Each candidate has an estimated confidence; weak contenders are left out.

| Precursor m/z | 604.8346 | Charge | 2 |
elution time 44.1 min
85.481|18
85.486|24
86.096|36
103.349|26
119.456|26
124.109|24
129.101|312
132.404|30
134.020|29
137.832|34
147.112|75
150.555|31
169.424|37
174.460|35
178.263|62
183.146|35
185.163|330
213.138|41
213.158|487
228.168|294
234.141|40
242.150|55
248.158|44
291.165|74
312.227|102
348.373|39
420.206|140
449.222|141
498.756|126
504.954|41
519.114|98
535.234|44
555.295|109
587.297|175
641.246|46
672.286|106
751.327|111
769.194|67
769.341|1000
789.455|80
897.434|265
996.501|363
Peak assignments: 769.341 y7 | 213.158 b2 | 996.501 y9 | 185.163 a2 | 129.101 y1-18 | 228.168 VK internal | 897.434 y8 | 449.222 y8(2+) | 420.206 y4 | 498.756 y9(2+) | 751.327 y7-18 | 555.295 y10(2+) | 672.286 y6 | 312.227 b3 | 789.455 b7 | 147.112 y1 | 291.165 y3 | 535.234 y5 | 234.141 y2 | 86.096 imm(L/I)
Top candidate: VIVKPHDEGSK
Posterior probability: 99%
Chemical formula: C53H89N15O17
Theoretical neutral mass: 1207.6561 Da
Explained intensity: 81%
Measured neutral mass: 1207.655 Da
Peptide ends: one end was not made by the enzyme

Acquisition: Conditions of this sample: organism: Saccharomyces cerevisiae. For digestion, trypsin was used. For these spectra the fragmentation method was HCD.